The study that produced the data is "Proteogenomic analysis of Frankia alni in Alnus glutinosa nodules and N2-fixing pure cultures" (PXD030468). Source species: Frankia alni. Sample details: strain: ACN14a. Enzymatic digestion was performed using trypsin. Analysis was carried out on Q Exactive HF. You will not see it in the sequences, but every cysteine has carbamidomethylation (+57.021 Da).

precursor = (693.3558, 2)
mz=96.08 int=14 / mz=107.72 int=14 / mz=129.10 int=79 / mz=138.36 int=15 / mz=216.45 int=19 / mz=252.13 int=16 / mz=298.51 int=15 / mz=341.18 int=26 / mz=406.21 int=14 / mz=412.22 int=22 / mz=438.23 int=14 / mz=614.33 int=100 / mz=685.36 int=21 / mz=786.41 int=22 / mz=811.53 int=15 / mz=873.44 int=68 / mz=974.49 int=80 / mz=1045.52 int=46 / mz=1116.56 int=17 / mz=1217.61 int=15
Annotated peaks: y(6) (614.33) | y(7) (685.36) | y(8) (786.41) | y(9) (873.44) | y(10) (974.49) | y(11) (1045.52) | y(12) (1116.56) | y(13) (1217.61) | b(4) (341.18) | b(5) (412.22) | b(3)-H2O (252.13)
Proposed peptide: APTAATSTAPPSSAR
Reliability: 0.99
Runners-up: none close
Source protein: Integral membrane protein (FRAAL0500, Q0RTC6)
Protein positions: 41-55
Stretches of unproven order: A1-P2, P10-R15